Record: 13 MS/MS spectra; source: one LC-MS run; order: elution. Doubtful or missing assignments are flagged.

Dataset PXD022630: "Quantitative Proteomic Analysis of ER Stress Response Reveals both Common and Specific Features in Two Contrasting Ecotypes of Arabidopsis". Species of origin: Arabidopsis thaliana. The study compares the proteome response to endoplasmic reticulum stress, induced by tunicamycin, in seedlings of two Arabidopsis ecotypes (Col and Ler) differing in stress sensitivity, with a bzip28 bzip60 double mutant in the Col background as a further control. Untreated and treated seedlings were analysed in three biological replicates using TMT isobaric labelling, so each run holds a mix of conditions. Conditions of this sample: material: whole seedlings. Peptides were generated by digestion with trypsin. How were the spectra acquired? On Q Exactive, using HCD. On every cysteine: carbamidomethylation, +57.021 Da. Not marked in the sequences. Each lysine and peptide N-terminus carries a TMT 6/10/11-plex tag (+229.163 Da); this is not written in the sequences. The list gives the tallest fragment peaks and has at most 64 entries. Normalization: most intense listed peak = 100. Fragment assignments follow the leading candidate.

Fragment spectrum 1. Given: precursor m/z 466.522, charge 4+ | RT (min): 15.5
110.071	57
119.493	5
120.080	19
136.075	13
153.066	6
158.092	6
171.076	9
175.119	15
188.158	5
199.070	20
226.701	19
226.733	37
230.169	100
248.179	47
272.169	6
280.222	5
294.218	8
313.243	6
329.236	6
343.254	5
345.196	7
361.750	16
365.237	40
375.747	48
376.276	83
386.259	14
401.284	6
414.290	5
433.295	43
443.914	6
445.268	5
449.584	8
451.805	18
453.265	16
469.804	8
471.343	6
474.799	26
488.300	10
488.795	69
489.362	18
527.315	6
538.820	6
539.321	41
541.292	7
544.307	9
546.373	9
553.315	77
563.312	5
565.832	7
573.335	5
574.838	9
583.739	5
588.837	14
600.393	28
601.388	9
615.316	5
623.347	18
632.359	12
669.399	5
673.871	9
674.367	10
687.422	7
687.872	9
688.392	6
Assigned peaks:
m/z 376.276: y1
m/z 489.362: y2
m/z 687.422: y4
m/z 294.218: b1^2+
m/z 375.747: b2^2+
m/z 488.795: b4^2+
m/z 553.315: b5^2+
m/z 588.837: b6^2+
m/z 623.347: b7^2+
m/z 687.872: b8^2+
m/z 471.343: y2-H2O
m/z 600.393: y3-H2O
m/z 601.388: y3-NH3
m/z 669.399: y4-H2O
m/z 544.307: b5-H2O^2+
m/z 136.075: imm. Y
m/z 230.169: whole tag
Matches: {"KYPEEAS[Dehydrated]ELK": 0.50, "KYPEEASE[Dehydrated]LK": 0.40}

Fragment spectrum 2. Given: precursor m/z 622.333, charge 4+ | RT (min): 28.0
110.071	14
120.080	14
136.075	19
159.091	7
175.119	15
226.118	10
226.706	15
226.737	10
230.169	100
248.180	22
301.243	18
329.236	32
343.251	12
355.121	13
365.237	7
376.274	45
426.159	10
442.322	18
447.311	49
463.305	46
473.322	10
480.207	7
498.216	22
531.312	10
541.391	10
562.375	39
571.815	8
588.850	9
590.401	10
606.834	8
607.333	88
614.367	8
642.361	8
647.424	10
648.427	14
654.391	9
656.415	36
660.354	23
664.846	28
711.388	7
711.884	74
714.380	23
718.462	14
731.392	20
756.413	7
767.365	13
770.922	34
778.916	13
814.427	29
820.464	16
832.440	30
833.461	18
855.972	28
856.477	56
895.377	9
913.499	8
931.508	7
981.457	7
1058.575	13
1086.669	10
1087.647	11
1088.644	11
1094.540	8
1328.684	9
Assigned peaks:
m/z 376.274: y1
m/z 463.305: y2
m/z 562.375: y3
m/z 718.462: y5
m/z 343.251: b1
m/z 531.312: b3
m/z 660.354: b4
m/z 731.392: b5
m/z 832.440: b6
m/z 931.508: b7
m/z 814.427: b6-H2O
m/z 913.499: b7-H2O
m/z 498.216: internal PPSSE
m/z 230.169: whole tag
Matches: {"LMGEATVPPSSEPQN[Deamidated]GVVSK": 0.98}

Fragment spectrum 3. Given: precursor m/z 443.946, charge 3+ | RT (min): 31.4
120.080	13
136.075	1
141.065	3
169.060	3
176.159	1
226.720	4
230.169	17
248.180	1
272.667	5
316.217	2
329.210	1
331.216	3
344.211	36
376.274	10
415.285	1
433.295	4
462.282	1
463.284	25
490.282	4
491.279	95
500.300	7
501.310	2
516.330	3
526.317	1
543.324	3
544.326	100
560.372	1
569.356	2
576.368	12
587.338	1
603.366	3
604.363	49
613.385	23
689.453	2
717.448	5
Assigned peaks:
m/z 376.274: y1
m/z 433.295: y2
m/z 516.330: y3
m/z 613.385: y4
m/z 344.211: b1
m/z 491.279: b2
m/z 604.363: b3
m/z 717.448: b4
m/z 415.285: y2-H2O
m/z 587.338: b3-NH3
m/z 316.217: a1
m/z 463.284: a2
m/z 576.368: a3
m/z 689.453: a4
m/z 141.065: internal T[Dehydrated]G
m/z 120.080: imm. F
m/z 230.169: whole tag
Matches: {"NFLLPT[Dehydrated]GK": 0.90}

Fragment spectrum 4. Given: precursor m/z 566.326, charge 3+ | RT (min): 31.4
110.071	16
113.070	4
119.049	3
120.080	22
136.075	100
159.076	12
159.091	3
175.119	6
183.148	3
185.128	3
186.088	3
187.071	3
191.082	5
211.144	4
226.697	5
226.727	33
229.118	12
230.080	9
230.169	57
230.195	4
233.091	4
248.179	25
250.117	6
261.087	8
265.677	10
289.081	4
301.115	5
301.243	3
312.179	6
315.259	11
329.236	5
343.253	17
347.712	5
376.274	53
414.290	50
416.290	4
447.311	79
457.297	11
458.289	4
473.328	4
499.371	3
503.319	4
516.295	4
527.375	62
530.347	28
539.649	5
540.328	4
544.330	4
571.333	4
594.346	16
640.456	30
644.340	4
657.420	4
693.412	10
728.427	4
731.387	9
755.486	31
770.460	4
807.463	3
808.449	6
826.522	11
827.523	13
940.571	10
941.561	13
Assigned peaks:
m/z 376.274: y1
m/z 447.311: y2
m/z 594.346: y3
m/z 343.253: b1
m/z 414.290: b2
m/z 527.375: b3
m/z 640.456: b4
m/z 755.486: b5
m/z 826.522: b6
m/z 940.571: b7
m/z 530.347: y3-CH4SO
m/z 693.412: y4-CH4SO
m/z 807.463: y5-CH4SO
m/z 315.259: a1
m/z 159.076: internal N[Deamidated]A-CO
m/z 185.128: internal AI
m/z 186.088: internal AN
m/z 187.071: internal N[Deamidated]A
m/z 229.118: internal LN[Deamidated]
m/z 301.115: internal N[Deamidated]AN
m/z 136.075: imm. Y
m/z 230.169: whole tag
Matches: {"IAILN[Deamidated]ANYM[Oxidation]AK": 0.99}

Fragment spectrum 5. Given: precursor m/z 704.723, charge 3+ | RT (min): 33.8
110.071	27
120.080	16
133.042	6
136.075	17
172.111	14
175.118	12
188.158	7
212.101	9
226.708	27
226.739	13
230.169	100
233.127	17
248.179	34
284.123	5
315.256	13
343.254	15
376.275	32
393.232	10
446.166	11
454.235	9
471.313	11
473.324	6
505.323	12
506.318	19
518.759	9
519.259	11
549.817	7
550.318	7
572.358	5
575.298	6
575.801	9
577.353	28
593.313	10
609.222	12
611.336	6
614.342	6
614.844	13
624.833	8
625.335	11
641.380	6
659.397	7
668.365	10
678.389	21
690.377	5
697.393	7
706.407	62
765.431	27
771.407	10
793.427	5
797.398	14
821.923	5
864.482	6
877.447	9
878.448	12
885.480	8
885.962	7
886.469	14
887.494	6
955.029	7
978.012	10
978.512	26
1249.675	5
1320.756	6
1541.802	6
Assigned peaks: no ion series assigned
Matches: unassigned

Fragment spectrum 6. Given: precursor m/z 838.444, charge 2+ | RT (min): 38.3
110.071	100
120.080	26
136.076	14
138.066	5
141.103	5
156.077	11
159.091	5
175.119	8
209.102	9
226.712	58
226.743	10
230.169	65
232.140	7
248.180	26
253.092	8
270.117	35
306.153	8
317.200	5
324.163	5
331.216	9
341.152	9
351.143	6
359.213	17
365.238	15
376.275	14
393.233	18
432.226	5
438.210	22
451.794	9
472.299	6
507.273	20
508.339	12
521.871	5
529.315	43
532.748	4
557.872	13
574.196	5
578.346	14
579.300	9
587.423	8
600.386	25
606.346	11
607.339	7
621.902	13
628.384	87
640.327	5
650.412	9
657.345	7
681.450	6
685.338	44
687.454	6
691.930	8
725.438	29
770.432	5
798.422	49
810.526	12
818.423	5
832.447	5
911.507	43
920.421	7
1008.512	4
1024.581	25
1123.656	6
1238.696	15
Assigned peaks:
m/z 270.117: y2
m/z 341.152: y3
m/z 438.210: y4
m/z 393.233: b1
m/z 685.338: b3
m/z 798.422: b4
m/z 911.507: b5
m/z 1024.581: b6
m/z 1123.656: b7
m/z 1238.696: b8
m/z 253.092: y2-NH3
m/z 365.238: a1
m/z 657.345: a3
m/z 770.432: a4
m/z 306.153: internal PAH
m/z 110.071: imm. H
m/z 136.076: imm. Y
m/z 230.169: whole tag
Matches: {"YYEIILVDPAHN": 0.99}

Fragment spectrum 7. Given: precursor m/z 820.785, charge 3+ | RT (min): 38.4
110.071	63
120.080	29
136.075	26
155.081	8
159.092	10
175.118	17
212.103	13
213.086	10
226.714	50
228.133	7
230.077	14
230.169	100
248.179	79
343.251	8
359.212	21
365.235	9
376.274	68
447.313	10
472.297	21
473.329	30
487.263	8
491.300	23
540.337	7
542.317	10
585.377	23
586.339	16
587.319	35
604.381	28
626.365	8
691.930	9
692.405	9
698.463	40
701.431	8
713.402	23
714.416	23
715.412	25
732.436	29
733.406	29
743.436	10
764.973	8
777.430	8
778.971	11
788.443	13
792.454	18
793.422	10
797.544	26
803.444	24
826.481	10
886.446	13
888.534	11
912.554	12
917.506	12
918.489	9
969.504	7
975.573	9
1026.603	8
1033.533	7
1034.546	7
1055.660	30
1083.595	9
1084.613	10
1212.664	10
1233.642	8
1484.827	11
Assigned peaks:
m/z 376.274: y1
m/z 491.300: y2
m/z 604.381: y3
m/z 732.436: y4
m/z 888.534: y6
m/z 975.573: y7
m/z 343.251: b1
m/z 472.297: b2
m/z 585.377: b3
m/z 698.463: b4
m/z 797.544: b5
m/z 912.554: b6
m/z 1026.603: b7
m/z 1212.664: b9
m/z 714.416: y4-H2O
m/z 715.412: y4-NH3
m/z 230.169: whole tag
Matches: {"LELLVDNGETGNSGVQLDK selected as M+1": 0.98}

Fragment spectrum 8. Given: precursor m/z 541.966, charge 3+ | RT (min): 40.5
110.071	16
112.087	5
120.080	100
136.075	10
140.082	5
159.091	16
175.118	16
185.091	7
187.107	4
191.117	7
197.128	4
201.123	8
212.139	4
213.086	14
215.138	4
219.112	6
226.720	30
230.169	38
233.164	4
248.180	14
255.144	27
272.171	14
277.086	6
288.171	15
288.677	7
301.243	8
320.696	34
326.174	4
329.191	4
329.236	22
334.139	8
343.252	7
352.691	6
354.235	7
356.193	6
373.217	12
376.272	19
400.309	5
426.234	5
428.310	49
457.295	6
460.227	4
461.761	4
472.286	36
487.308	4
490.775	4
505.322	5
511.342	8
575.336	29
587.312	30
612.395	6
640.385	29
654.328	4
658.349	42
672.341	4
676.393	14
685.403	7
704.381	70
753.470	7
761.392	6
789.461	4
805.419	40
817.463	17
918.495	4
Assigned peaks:
m/z 175.118: y1
m/z 272.171: y2
m/z 373.217: y3
m/z 472.286: y4
m/z 587.312: y5
m/z 658.349: y6
m/z 805.419: y7
m/z 918.495: y8
m/z 329.236: b1
m/z 428.310: b2
m/z 575.336: b3
m/z 704.381: b4
m/z 817.463: b5
m/z 255.144: y2-NH3
m/z 356.193: y3-NH3
m/z 511.342: b3-CH4SO
m/z 640.385: b4-CH4SO
m/z 753.470: b5-CH4SO
m/z 301.243: a1
m/z 400.309: a2
m/z 676.393: a4
m/z 789.461: a5
m/z 191.117: internal FA-CO
m/z 201.123: internal VT
m/z 219.112: internal FA
m/z 277.086: internal M[Oxidation]E
m/z 334.139: internal FAD
m/z 112.087: imm. R-NH3
m/z 120.080: imm. F
m/z 230.169: whole tag
Matches: {"VVM[Oxidation]ELFADVTPR selected as M+2": 0.99}

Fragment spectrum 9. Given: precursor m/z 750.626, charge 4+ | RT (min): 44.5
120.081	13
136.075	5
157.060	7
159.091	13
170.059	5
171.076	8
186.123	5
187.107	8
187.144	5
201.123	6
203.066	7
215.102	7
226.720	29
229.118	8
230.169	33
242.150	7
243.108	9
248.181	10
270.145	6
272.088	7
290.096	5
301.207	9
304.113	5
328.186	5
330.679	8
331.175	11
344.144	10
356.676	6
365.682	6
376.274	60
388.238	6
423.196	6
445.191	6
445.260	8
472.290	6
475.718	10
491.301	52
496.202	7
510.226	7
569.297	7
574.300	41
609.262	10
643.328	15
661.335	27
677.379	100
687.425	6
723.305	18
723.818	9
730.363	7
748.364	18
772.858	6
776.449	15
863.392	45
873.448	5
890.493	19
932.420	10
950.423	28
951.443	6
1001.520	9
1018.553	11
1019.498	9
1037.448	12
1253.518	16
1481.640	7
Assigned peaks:
m/z 376.274: y1
m/z 491.301: y2
m/z 677.379: y3
m/z 776.449: y4
m/z 890.493: y5
m/z 1018.553: y6
m/z 301.207: b1
m/z 388.238: b2
m/z 445.260: b3
m/z 574.300: b4
m/z 661.335: b5
m/z 748.364: b6
m/z 863.392: b7
m/z 950.423: b8
m/z 1037.448: b9
m/z 1253.518: b11
m/z 1481.640: b13
m/z 330.679: y3-NH3^2+
m/z 1001.520: y6-NH3
m/z 643.328: b5-H2O
m/z 730.363: b6-H2O
m/z 932.420: b8-H2O
m/z 187.107: internal VS
m/z 201.123: internal DL-CO
m/z 203.066: internal SD
m/z 215.102: internal DV
m/z 229.118: internal DL
m/z 242.150: internal IQ
m/z 243.108: internal QN
m/z 272.088: internal SSD-H2O
m/z 290.096: internal SSD
m/z 304.113: internal ESS
m/z 328.186: internal LDV
m/z 344.144: internal DLD
m/z 445.191: internal TDLD
m/z 159.091: imm. W
m/z 230.169: whole tag
m/z 331.175: y3-NH3^2+ 13C
Matches: {"ASGESSDSSTDLDVVSTIQNVWDK selected as M+1": 0.99}

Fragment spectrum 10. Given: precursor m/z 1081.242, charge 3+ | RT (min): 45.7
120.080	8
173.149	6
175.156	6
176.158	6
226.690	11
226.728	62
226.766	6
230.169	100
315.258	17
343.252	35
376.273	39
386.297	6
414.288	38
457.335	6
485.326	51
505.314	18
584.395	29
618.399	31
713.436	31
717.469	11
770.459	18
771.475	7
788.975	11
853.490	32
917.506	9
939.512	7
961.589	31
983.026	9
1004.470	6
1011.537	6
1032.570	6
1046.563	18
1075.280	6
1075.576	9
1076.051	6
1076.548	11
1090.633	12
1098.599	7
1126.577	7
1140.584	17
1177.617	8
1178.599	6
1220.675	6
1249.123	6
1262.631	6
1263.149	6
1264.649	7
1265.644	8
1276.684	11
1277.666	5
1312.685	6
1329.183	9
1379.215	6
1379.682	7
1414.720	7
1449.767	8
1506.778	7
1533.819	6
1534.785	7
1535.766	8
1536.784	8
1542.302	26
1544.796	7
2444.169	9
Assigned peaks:
m/z 376.273: y1
m/z 505.314: y2
m/z 618.399: y3
m/z 717.469: y4
m/z 961.589: y6
m/z 1090.633: y7
m/z 788.975: y9^2+
m/z 853.490: y10^2+
m/z 939.512: y12^2+
m/z 983.026: y13^2+
m/z 1032.570: y14^2+
m/z 1264.649: y18^2+
m/z 1329.183: y19^2+
m/z 1449.767: y22^2+
m/z 343.252: b1
m/z 414.288: b2
m/z 485.326: b3
m/z 584.395: b4
m/z 713.436: b5
m/z 770.459: b6
m/z 1046.563: b8
m/z 1177.617: b9
m/z 1276.684: b10
m/z 1535.766: b13
m/z 1011.537: b15^2+
m/z 1076.051: b16^2+
m/z 1140.584: b17^2+
m/z 1262.631: b19^2+
m/z 315.258: a1
m/z 386.297: a2
m/z 457.335: a3
m/z 120.080: imm. F
m/z 230.169: whole tag
m/z 771.475: b6 13C
m/z 1076.548: b16^2+ 13C
m/z 1263.149: b19^2+ 13C
m/z 1277.666: b10 13C
m/z 1536.784: b13 13C
Matches: {"LAAVEGFEMVSGDEKEEPFVLEK selected as M+1": 0.99}

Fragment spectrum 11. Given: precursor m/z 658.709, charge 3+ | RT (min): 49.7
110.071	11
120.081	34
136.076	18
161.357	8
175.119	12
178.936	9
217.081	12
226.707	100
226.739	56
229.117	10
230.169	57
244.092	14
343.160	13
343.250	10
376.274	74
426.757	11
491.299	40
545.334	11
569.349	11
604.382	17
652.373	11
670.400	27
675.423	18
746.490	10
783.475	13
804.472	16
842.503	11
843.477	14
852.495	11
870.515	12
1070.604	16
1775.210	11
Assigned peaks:
m/z 376.274: y1
m/z 491.299: y2
m/z 604.382: y3
m/z 675.423: y4
m/z 804.472: y5
m/z 652.373: y10^2+
m/z 343.250: b1
m/z 569.349: b3
m/z 670.400: b4
m/z 783.475: b5
m/z 870.515: b6
m/z 1070.604: b8
m/z 852.495: b6-H2O
m/z 230.169: whole tag
Matches: {"LPETLSEAVEALDK selected as M+1": 0.99}

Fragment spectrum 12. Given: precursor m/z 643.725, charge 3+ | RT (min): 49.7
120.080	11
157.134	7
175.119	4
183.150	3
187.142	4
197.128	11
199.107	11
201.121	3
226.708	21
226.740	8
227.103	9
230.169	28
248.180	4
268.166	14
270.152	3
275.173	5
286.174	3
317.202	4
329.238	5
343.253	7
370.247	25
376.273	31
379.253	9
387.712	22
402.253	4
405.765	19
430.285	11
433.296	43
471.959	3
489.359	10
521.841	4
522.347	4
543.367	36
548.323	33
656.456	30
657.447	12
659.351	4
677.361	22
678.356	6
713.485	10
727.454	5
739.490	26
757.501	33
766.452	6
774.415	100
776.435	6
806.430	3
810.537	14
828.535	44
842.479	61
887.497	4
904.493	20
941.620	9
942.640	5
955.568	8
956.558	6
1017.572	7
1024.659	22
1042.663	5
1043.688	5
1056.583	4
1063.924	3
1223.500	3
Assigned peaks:
m/z 376.273: y1
m/z 433.296: y2
m/z 548.323: y3
m/z 677.361: y4
m/z 774.415: y5
m/z 387.712: y5^2+
m/z 887.497: y6
m/z 317.202: b1
m/z 430.285: b2
m/z 543.367: b3
m/z 656.456: b4
m/z 757.501: b5
m/z 828.535: b6
m/z 941.620: b7
m/z 1042.663: b8
m/z 659.351: y4-H2O
m/z 739.490: b5-H2O
m/z 810.537: b6-H2O
m/z 1024.659: b8-H2O
m/z 199.107: internal PE-CO
m/z 227.103: internal PE
m/z 268.166: internal LTA-H2O
m/z 286.174: internal LTA
m/z 230.169: whole tag
m/z 678.356: y4 13C
m/z 942.640: b7 13C
Matches: {"SLLLTALTLPEDGK": 0.99}

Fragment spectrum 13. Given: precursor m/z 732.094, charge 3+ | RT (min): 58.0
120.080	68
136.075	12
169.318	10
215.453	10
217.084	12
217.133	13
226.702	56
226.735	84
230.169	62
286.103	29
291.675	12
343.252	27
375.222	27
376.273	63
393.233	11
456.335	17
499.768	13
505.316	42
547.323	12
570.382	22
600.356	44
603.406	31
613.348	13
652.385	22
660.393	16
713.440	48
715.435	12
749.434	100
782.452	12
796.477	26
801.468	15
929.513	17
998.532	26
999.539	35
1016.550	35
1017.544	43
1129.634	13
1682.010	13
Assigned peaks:
m/z 376.273: y1
m/z 505.316: y2
m/z 652.385: y3
m/z 749.434: y4
m/z 375.222: y4^2+
m/z 796.477: y12^2+
m/z 343.252: b1
m/z 600.356: b3
m/z 713.440: b4
m/z 929.513: b6
m/z 1016.550: b7
m/z 1129.634: b8
m/z 782.452: b5-H2O
m/z 998.532: b7-H2O
m/z 999.539: b7-NH3
m/z 217.084: internal SE
m/z 120.080: imm. F
m/z 230.169: whole tag
m/z 1017.544: b7 13C
Matches: {"LQEISESLLSLPFEK selected as M+3": 0.99}